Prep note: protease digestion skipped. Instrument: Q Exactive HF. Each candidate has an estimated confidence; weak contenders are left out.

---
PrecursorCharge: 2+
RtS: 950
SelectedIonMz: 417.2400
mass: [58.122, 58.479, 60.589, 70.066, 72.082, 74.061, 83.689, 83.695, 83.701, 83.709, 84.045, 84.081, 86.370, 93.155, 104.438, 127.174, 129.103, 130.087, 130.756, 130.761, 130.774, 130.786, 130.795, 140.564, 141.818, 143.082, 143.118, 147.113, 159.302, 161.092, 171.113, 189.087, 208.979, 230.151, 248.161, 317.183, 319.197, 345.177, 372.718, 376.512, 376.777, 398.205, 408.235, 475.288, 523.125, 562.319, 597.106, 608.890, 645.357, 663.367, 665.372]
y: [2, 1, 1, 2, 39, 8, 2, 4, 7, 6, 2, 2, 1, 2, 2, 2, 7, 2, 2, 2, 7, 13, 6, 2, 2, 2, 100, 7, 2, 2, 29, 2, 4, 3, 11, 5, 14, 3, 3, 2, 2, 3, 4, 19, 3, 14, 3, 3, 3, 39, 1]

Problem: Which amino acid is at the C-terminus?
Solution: It is lysine (K).

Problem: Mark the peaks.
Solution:
147.113 y(1)
248.161 y(2)
319.197 y(3)
475.288 y(5)
562.319 y(6)
663.367 y(7)
171.113 b(2)
129.103 y(1)-H2O
130.087 y(1)-NH3
230.151 y(2)-H2O
645.357 y(7)-H2O
372.718 y(8)-H2O++
398.205 b(5)-H2O
143.118 a(2)
408.235 precursor-H2O++
161.092 internal TS-CO
189.087 internal TS
345.177 internal VTSG
72.082 immonium V
74.061 immonium T
84.081 immonium K-NH3

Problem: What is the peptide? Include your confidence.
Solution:
#1 AVTSGVATK | confident, 99%